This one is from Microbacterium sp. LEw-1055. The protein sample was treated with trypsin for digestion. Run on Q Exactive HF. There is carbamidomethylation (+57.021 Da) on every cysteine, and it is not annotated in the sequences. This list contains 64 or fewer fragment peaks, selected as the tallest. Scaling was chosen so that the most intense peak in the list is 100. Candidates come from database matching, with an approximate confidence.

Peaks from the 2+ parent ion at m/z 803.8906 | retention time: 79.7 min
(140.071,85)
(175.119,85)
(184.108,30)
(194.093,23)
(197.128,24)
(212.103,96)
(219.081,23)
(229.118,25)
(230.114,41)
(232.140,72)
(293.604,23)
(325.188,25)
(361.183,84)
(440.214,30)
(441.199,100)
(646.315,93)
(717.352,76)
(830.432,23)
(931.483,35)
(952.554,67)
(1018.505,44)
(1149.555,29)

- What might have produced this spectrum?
  QTLDMSTLAGIDEGR (secure)

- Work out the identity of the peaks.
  [(175.119, "y1"), (212.103, "b2-H2O"), (219.081, "int MS"), (229.118, "int LD"), (230.114, "b2"), (232.140, "y2"), (325.188, "b3-H2O"), (361.183, "y3"), (440.214, "b4-H2O"), (441.199, "b4-NH3"), (646.315, "y6"), (717.352, "y7"), (830.432, "y8"), (931.483, "y9"), (1149.555, "y11")]

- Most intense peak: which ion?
  m/z: 441.199 | Ion: b4-NH3 | Description: the first 4 residues (QTLD), charge 1+ after loss of ammonia

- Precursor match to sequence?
  The m/z should be 803.8907 in theory, so the error is -0.1 ppm.